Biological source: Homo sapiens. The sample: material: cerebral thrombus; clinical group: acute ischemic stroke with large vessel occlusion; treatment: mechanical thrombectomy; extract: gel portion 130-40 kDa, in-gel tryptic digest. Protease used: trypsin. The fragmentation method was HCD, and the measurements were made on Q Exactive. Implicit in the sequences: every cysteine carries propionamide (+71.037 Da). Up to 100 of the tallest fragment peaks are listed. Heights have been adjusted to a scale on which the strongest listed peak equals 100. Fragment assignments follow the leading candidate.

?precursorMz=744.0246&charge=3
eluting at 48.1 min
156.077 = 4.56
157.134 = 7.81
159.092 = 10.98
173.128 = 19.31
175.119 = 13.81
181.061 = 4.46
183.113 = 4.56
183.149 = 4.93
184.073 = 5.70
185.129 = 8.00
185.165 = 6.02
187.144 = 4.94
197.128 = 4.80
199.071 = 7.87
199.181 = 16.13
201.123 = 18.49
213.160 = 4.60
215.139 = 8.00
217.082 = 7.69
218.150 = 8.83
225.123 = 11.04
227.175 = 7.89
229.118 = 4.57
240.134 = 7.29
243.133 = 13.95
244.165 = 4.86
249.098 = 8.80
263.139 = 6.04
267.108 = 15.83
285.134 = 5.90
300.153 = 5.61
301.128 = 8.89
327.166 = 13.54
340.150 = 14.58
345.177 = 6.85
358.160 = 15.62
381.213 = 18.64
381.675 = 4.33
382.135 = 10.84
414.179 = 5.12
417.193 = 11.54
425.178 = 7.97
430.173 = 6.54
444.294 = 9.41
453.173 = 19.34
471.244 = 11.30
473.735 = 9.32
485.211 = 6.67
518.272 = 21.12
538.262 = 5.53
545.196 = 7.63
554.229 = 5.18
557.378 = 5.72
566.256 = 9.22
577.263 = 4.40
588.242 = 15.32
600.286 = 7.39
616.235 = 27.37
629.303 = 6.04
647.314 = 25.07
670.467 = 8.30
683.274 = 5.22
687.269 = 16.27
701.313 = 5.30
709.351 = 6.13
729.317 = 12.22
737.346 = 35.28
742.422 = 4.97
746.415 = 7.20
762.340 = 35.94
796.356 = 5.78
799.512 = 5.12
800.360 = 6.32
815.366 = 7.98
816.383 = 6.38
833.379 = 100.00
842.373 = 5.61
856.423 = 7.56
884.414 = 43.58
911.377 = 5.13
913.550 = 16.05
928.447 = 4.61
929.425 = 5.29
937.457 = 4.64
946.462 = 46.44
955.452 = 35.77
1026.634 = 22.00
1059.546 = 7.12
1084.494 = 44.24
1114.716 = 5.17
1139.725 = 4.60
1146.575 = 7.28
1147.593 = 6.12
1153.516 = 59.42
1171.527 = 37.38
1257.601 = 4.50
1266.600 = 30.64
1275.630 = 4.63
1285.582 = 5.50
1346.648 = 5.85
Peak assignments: 218.150 -> y2 | 381.213 -> y3 | 518.272 -> y4 | 647.314 -> y5 | 762.340 -> y6 | 381.675 -> y6++ | 833.379 -> y7 | 417.193 -> y7++ | 946.462 -> y8 | 473.735 -> y8++ | 1059.546 -> y9 | 1146.575 -> y10 | 1275.630 -> y11 | 1346.648 -> y12 | 243.133 -> b2 | 358.160 -> b3 | 471.244 -> b4 | 600.286 -> b5 | 737.346 -> b6 | 884.414 -> b7 | 955.452 -> b8 | 1084.494 -> b9 | 1171.527 -> b10 | 201.123 -> y2-NH3 | 629.303 -> y5-H2O | 815.366 -> y7-H2O | 928.447 -> y8-H2O | 1257.601 -> y11-H2O | 225.123 -> b2-H2O | 340.150 -> b3-H2O | 1153.516 -> b10-H2O | 577.263 -> b10-H2O++ | 1266.600 -> b11-H2O | 215.139 -> a2 | 709.351 -> a6 | 856.423 -> a7 | 157.134 -> IA-CO internal | 185.129 -> IA internal | 199.071 -> TD-H2O internal | 199.181 -> LI-CO internal | 217.082 -> TD internal | 227.175 -> LI internal | 229.118 -> DL internal | 249.098 -> EH-H2O internal | 267.108 -> EH internal | 285.134 -> HF internal | 300.153 -> IAD internal | 301.128 -> HY internal | 382.135 -> DEH internal | 414.179 -> EHF internal | 430.173 -> EHY internal | 453.173 -> ADEH internal | 485.211 -> EHFA internal | 545.196 -> DEHY internal
Possible identities:
  [Formyl]-ITDLEHFAESLIADEHYAK - moderate, 75%
  IT[Formyl]DLEHFAESLIADEHYAK - very low, 10%
Protein: Spectrin alpha chain, erythrocytic 1 (SPTA1, P02549); Precursor neutral mass: 2229.052 Da